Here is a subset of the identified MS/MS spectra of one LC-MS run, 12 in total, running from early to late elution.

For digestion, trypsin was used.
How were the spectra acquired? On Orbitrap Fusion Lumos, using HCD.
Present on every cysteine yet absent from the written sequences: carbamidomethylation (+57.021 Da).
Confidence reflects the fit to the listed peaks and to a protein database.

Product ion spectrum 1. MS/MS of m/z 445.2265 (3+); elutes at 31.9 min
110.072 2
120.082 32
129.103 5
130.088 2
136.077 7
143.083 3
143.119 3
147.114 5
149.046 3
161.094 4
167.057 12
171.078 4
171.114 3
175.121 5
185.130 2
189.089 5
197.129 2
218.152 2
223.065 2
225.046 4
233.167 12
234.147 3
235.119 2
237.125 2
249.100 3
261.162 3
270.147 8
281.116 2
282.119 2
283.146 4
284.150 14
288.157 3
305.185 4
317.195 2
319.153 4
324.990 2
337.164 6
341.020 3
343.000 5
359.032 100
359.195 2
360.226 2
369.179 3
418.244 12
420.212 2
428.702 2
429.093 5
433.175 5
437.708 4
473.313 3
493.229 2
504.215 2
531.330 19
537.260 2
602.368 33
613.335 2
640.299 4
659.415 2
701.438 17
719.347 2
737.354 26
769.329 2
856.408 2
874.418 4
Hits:
* FLAQHPGYDASK, confident
PTMs: none; Mass error: +8.6 ppm; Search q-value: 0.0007; Residues the ladder does not order: F1-L2, A3-Q4, G7-Y8
Peak assignments: 110.072: imm(H) | 120.082: imm(F) | 129.103: y1-H2O | 130.088: y1-NH3 | 136.077: imm(Y) | 147.114: y1 | 233.167: a2 | 234.147: y2 | 261.162: b2 | 288.157: y3-NH3 | 305.185: y3 | 337.164: int(AQH) | 369.179: y7²⁺ | 420.212: y4 | 428.702: y8-H2O²⁺ | 433.175: int(PGYD) | 437.708: y8²⁺ | 493.229: y9-NH3²⁺ | 504.215: int(PGYDA) | 537.260: y10²⁺ | 640.299: y6 | 719.347: y7-H2O | 737.354: y7 | 856.408: y8-H2O | 874.418: y8

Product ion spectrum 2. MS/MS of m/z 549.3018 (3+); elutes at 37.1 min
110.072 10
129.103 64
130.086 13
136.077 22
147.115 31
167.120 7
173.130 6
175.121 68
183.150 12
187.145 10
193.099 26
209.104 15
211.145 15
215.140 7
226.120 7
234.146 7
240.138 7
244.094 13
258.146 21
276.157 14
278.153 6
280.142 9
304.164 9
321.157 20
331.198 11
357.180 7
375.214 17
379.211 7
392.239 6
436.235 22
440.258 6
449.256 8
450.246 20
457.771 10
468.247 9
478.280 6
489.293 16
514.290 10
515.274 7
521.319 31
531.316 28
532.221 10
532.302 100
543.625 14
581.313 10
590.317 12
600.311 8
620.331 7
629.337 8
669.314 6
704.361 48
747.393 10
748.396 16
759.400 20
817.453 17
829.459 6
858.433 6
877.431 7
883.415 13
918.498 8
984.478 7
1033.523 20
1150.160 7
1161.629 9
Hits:
* KNEIKDTLNNSIEK, confident
PTMs: none; Mass error: +9.3 ppm; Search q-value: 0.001; Residues the ladder does not order: N2-I4, N10-S11
Peak assignments: 129.103: y1-H2O | 130.086: y1-NH3 | 147.115: y1 | 226.120: b2-NH3 | 258.146: y2-H2O | 276.157: y2 | 357.180: int(NEI) | 468.247: b4-NH3 | 543.625: precursor-NH3³⁺ | 581.313: y10²⁺ | 590.317: y5 | 620.331: b11-H2O²⁺ | 629.337: b11²⁺ | 704.361: y6 | 759.400: y13²⁺ | 817.453: y7 | 829.459: b7 | 918.498: y8 | 1033.523: y9 | 1161.629: y10

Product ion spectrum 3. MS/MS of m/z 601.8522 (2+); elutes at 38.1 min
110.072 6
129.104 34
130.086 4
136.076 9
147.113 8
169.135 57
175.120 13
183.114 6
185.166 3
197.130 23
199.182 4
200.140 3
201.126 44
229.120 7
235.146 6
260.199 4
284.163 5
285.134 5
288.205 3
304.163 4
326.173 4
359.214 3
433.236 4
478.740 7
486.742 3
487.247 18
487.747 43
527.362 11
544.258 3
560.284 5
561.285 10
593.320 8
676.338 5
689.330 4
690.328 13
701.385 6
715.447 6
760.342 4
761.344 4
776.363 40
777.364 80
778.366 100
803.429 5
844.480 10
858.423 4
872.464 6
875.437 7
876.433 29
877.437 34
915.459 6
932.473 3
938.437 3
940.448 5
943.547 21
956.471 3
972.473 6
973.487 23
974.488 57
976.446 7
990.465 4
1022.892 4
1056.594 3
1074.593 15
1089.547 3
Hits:
* KMVESTPVAIK, fairly confident
PTMs: none; Mass error: +13.1 ppm; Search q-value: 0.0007; Residues the ladder does not order: S5-T6, P7-V8
Peak assignments: 129.104: y1-H2O | 130.086: y1-NH3 | 147.113: y1 | 260.199: y2 | 359.214: b3 | 527.362: y5 | 593.320: precursor-NH3²⁺ | 676.338: b6 | 715.447: y7 | 844.480: y8 | 872.464: b8 | 943.547: y9 | 1056.594: b10 | 1074.593: y10

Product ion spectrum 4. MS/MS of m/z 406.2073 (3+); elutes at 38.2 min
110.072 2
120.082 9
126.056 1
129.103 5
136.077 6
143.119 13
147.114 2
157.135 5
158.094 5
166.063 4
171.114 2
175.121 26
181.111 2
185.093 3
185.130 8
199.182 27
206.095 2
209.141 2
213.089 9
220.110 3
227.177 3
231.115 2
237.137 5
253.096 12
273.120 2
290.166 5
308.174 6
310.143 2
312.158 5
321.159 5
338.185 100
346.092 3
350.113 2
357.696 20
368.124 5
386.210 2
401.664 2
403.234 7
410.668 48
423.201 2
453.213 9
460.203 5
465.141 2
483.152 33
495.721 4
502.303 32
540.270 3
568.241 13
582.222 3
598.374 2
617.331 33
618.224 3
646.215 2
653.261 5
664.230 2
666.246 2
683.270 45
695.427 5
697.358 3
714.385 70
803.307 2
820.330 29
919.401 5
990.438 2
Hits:
* LIAVHDDDYR, confident
PTMs: none; Mass error: +9.6 ppm; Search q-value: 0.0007; Residues the ladder does not order: none
Peak assignments: 110.072: imm(H) | 136.077: imm(Y) | 143.119: int(AV-CO) | 157.135: int(IA-CO) | 158.094: y1-NH3 | 171.114: int(AV) | 175.121: y1 | 185.130: int(IA) | 199.182: a2 | 209.141: int(VH-CO) | 227.177: b2 | 237.137: int(VH) | 253.096: int(HD) | 308.174: int(AVH) | 321.159: y2-NH3 | 338.185: y2 | 346.092: int(DDD) | 368.124: int(HDD) | 401.664: y6-H2O²⁺ | 410.668: y6²⁺ | 423.201: int(AVHD) | 453.213: y3 | 460.203: y7²⁺ | 483.152: int(HDDD) | 495.721: y8²⁺ | 568.241: y4 | 666.246: y5-NH3 | 683.270: y5 | 803.307: y6-NH3 | 820.330: y6 | 919.401: y7 | 990.438: y8

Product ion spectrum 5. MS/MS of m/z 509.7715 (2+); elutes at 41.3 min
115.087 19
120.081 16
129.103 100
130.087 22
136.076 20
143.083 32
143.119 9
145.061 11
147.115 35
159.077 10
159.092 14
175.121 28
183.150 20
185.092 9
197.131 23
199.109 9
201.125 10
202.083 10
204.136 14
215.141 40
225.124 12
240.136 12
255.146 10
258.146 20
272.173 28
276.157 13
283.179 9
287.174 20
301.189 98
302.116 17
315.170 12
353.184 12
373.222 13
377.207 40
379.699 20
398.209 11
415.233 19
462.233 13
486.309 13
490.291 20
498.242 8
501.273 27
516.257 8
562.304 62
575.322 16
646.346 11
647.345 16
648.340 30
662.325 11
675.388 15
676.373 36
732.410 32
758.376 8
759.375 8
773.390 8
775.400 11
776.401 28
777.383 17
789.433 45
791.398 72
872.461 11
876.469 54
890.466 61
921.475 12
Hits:
* AASGGIFNPGK, confident
PTMs: none; Mass error: +4.0 ppm; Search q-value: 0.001; Residues the ladder does not order: none
Peak assignments: 115.087: a2 | 120.081: imm(F) | 129.103: y1-H2O | 130.087: y1-NH3 | 143.083: b2 | 147.115: y1 | 202.083: int(SGG) | 204.136: y2 | 283.179: y3-H2O | 301.189: y3 | 315.170: int(SGGI) | 398.209: y4-NH3 | 415.233: y4 | 562.304: y5 | 675.388: y6 | 732.410: y7 | 789.433: y8 | 876.469: y9
Likely also present: KVDWLTEK/2 at m/z 509.79, with 276.157: y2 | 377.207: y3 | 490.291: y4 | 676.373: y5 | 791.398: y6 | 872.461: b7 | 890.466: y7

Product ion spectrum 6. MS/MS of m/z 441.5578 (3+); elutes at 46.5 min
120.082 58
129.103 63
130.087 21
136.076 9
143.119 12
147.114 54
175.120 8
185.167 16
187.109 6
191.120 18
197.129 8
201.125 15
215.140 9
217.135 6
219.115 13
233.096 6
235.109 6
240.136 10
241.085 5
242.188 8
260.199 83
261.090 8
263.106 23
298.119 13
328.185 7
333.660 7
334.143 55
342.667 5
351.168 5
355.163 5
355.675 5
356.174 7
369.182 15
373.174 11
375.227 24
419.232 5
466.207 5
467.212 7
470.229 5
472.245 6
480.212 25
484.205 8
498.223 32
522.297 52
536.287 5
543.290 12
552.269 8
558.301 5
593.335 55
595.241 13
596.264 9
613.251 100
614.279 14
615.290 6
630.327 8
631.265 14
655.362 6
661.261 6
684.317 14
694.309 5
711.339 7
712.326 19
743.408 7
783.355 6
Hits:
* EEKEDVAFDIK, confident
PTMs: none; Mass error: +8.6 ppm; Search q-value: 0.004; Residues the ladder does not order: E1-D5
Peak assignments: 120.082: imm(F) | 129.103: y1-H2O | 130.087: y1-NH3 | 147.114: y1 | 191.120: int(AF-CO) | 219.115: int(AF) | 235.109: int(FD-CO) | 241.085: b2-H2O | 242.188: y2-H2O | 260.199: y2 | 263.106: int(FD) | 334.143: int(AFD) | 355.163: int(KED-H2O) | 369.182: b3-H2O | 373.174: int(KED) | 375.227: y3 | 466.207: b8-NH3²⁺ | 472.245: int(KEDV) | 498.223: b4-H2O | 522.297: y4 | 593.335: y5 | 613.251: b5-H2O | 631.265: b5 | 712.326: b6-H2O | 783.355: b7-H2O

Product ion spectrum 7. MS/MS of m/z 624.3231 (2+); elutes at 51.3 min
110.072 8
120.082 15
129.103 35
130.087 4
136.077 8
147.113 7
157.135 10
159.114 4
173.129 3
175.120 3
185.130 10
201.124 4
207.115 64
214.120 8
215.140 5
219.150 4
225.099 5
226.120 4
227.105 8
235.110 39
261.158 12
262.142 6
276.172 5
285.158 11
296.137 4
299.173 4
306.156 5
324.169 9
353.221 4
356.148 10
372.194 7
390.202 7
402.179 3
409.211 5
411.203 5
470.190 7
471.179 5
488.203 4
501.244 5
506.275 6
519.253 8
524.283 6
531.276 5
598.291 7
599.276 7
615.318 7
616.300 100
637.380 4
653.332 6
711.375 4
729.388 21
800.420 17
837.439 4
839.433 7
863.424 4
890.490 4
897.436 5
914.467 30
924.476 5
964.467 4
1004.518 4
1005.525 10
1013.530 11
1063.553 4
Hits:
* SFVNALPEENK, confident
PTMs: none; Mass error: +9.8 ppm; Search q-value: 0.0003; Residues the ladder does not order: S1-F2
Peak assignments: 120.082: imm(F) | 129.103: y1-H2O | 130.087: y1-NH3 | 147.113: y1 | 157.135: int(AL-CO) | 185.130: int(AL) | 207.115: a2 | 214.120: int(VN) | 227.105: int(PE) | 235.110: b2 | 261.158: y2 | 285.158: int(VNA) | 299.173: int(NAL) | 356.148: int(PEE) | 372.194: y3-H2O | 390.202: y3 | 470.190: int(PEEN) | 501.244: b5-H2O | 519.253: b5 | 598.291: y5-H2O | 599.276: y5-NH3 | 615.318: precursor-H2O²⁺ | 616.300: y5 | 711.375: b7-H2O | 729.388: b7 | 800.420: y7 | 897.436: y8-NH3 | 914.467: y8 | 1013.530: y9

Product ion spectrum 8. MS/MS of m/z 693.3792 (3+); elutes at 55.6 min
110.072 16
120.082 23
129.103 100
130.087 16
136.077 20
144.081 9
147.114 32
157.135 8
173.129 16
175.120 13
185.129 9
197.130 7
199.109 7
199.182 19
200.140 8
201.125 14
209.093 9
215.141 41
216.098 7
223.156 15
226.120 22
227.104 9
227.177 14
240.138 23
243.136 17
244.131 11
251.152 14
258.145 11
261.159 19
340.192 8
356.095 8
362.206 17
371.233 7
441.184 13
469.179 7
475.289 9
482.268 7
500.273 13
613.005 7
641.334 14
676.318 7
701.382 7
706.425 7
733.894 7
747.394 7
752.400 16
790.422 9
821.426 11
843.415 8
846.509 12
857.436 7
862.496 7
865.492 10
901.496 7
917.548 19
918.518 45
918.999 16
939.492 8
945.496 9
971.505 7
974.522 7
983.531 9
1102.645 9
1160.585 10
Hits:
* IEKEIEDLDKLNYLTNK, confident
PTMs: none; Mass error: +10.3 ppm; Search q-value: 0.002; Residues the ladder does not order: I1-E2, I5-D7, L8-K10, N12-Y13
Peak assignments: 129.103: y1-H2O | 130.087: y1-NH3 | 136.077: imm(Y) | 147.114: y1 | 215.141: a2 | 243.136: b2 | 244.131: y2-NH3 | 261.159: y2 | 362.206: y3 | 371.233: b3 | 475.289: y4 | 482.268: b4-H2O | 500.273: b4 | 752.400: y6 | 857.436: b7 | 865.492: y7 | 974.522: y16-NH3²⁺

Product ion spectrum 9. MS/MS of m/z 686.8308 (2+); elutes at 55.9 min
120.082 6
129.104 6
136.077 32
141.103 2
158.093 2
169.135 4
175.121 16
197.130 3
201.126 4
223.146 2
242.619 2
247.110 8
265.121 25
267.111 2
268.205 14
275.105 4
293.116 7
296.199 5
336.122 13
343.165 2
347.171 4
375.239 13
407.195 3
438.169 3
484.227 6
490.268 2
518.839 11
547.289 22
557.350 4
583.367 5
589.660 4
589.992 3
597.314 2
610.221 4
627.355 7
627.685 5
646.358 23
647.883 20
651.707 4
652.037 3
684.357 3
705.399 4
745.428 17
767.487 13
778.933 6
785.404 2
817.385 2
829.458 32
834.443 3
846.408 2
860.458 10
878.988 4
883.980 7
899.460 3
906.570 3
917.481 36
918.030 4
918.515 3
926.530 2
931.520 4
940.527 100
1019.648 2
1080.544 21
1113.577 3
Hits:
* EYYGDVVGDLSR, confident
PTMs: none; Mass error: +11.9 ppm; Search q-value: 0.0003; Residues the ladder does not order: E1-Y2, L10-S11
Peak assignments: 136.077: imm(Y) | 158.093: y1-NH3 | 175.121: y1 | 201.126: int(LS) | 265.121: a2 | 275.105: b2-H2O | 293.116: b2 | 336.122: int(YGD) | 375.239: y3 | 438.169: b3-H2O | 490.268: y4 | 547.289: y5 | 610.221: b5-H2O | 646.358: y6 | 745.428: y7 | 860.458: y8 | 899.460: y9-H2O | 917.481: y9 | 1080.544: y10

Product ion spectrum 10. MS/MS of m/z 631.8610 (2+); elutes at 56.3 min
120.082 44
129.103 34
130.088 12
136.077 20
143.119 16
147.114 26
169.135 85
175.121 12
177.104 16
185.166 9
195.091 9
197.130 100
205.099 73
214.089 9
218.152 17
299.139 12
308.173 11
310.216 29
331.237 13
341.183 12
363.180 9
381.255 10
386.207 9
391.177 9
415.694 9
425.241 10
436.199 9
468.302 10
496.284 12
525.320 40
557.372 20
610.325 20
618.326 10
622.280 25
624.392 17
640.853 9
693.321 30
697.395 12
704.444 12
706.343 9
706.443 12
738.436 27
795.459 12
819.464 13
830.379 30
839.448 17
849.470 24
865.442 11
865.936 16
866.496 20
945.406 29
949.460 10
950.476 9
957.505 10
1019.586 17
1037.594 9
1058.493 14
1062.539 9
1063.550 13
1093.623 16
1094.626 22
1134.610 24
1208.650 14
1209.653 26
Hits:
* KDSLDFPLSLK, fairly confident
PTMs: none; Mass error: +12.4 ppm; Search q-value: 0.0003; Residues the ladder does not order: S3-L4, P7-L10
Peak assignments: 120.082: imm(F) | 129.103: y1-H2O | 130.088: y1-NH3 | 147.114: y1 | 557.372: y5 | 704.444: y6 | 706.343: b6 | 819.464: y7 | 1019.586: y9 | 1134.610: y10

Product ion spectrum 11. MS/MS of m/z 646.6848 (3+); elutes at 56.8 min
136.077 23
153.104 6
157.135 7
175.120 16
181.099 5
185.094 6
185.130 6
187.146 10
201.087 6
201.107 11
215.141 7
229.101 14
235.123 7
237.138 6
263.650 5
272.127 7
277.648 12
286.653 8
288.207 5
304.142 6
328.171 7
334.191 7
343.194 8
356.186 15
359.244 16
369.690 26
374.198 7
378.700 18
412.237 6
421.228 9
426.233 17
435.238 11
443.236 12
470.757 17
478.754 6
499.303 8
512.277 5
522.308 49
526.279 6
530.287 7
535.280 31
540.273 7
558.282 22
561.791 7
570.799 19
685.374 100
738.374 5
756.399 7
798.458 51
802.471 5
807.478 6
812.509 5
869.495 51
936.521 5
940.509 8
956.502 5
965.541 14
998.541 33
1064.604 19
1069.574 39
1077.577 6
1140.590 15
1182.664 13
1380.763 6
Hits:
* SPHVHPTLAEALYYAIR, confident
PTMs: none; Mass error: +8.6 ppm; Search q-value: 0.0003; Residues the ladder does not order: S1-P2, H3-H5
Peak assignments: 136.077: imm(Y) | 157.135: int(LA-CO) | 175.120: y1 | 185.094: b2 | 185.130: int(LA) | 187.146: int(TL-CO) | 201.087: int(AE) | 215.141: int(TL) | 235.123: int(PH) | 237.138: int(HV) | 272.127: int(AEA) | 288.207: y2 | 304.142: b3-H2O | 328.171: b6²⁺ | 334.191: int(PHV) | 343.194: y5²⁺ | 359.244: y3 | 369.690: b7-H2O²⁺ | 374.198: int(HVH) | 378.700: b7²⁺ | 426.233: b8-H2O²⁺ | 435.238: b8²⁺ | 470.757: b9²⁺ | 512.277: int(PTLAE) | 522.308: y4 | 526.279: b10-H2O²⁺ | 530.287: a5 | 535.280: b10²⁺ | 540.273: b5-H2O | 558.282: b5 | 561.791: b11-H2O²⁺ | 570.799: b11²⁺ | 685.374: y5 | 738.374: b7-H2O | 798.458: y6 | 869.495: y7 | 940.509: b9 | 998.541: y8 | 1069.574: y9 | 1140.590: b11 | 1182.664: y10 | 1380.763: y12

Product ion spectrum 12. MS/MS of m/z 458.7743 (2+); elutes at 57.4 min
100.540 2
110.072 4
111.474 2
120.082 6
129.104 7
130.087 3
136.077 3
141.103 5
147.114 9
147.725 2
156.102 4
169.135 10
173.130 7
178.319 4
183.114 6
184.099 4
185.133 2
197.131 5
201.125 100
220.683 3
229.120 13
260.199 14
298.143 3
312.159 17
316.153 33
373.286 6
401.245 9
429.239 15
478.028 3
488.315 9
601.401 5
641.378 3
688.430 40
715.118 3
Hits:
* DLSIDIIK, confident
PTMs: none; Mass error: +6.9 ppm; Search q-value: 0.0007; Residues the ladder does not order: D1-L2
Peak assignments: 129.104: y1-H2O | 130.087: y1-NH3 | 147.114: y1 | 201.125: a2 | 229.120: b2 | 260.199: y2 | 298.143: b3-H2O | 316.153: b3 | 373.286: y3 | 401.245: a4 | 429.239: b4 | 488.315: y4 | 601.401: y5 | 688.430: y6